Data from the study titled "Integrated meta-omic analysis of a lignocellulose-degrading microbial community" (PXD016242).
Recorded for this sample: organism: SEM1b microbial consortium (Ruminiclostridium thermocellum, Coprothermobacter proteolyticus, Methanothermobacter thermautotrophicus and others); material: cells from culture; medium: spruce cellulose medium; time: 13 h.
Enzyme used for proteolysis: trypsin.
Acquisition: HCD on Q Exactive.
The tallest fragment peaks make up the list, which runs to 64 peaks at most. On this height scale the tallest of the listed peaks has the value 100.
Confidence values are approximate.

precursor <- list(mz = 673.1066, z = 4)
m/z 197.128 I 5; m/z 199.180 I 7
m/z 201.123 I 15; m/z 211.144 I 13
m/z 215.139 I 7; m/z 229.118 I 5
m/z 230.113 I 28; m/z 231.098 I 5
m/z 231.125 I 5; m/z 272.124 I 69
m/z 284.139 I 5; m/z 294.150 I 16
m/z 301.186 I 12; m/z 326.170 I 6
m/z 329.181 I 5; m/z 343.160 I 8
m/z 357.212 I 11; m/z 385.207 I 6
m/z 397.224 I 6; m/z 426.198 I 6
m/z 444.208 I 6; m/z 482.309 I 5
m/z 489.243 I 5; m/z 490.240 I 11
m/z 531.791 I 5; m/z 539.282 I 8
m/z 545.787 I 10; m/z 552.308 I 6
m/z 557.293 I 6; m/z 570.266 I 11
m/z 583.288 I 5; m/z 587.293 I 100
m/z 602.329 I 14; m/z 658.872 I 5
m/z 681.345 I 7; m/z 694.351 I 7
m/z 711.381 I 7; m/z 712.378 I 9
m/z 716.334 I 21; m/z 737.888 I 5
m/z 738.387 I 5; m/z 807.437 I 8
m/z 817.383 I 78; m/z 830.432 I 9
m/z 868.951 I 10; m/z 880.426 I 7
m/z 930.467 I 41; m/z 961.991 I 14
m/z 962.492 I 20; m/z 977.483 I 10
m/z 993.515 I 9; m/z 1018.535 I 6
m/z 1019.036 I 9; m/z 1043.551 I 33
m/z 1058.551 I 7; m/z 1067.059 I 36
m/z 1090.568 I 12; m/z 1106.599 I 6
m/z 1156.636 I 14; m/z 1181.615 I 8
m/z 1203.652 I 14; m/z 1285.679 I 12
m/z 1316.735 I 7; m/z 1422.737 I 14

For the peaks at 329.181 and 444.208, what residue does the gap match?
The separation is 115.027, consistent with aspartate (D) at residue mass 115.027.

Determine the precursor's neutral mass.
The expression (m/z − 1.00728) × 4 evaluates to 2688.397 Da.

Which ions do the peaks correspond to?
- 490.240: y3 +WER
- 587.293: y4 +P
- 294.150: y4(2+)
- 716.334: y5 +E
- 817.383: y6 +T
- 930.467: y7 +I
- 1043.551: y8 +L
- 1156.636: y9 +I
- 1285.679: y10 +E
- 1422.737: y11 +H
- 868.951: y14(2+) +GEK
- 961.991: y15(2+) +W
- 1018.535: y16(2+) +L
- 1067.059: y17(2+) +P
- 230.113: b3 +TAG
- 329.181: b4 +V
- 444.208: b5 +D
- 557.293: b6 +L
- 570.266: y4-17
- 1058.551: y17-17(2+)
- 426.198: b5-18
- 539.282: b6-18
- 694.351: b13-17(2+)
- 301.186: a4
- 197.128: int IT-18
- 201.123: int DL-28
- 211.144: int LP
- 215.139: int IT
- 229.118: int DL
- 231.098: int TE
- 272.124: int GVD
- 284.139: int PW
- 326.170: int DLP
- 343.160: int AGVD
- 385.207: int GVDL
- 397.224: int PLW
- 583.288: int PLWGE
- 711.381: int PLWGEK
- 962.492: y15(2+) M+1
- 1019.036: y16(2+) M+1

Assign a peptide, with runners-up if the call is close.
TAGVDLPLWGEKHEILITEPWER (prob. 0.99)

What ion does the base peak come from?
The signal at m/z 587.293 corresponds to y4, namely the last 4 residues (PWER), charge 1+.

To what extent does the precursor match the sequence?
theoretical_mz=673.1051; error=+2.3 ppm.

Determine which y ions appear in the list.
y3, y4, y5, y6, y7, y8, y9, y10, y11, y14, y15, y16 and y17.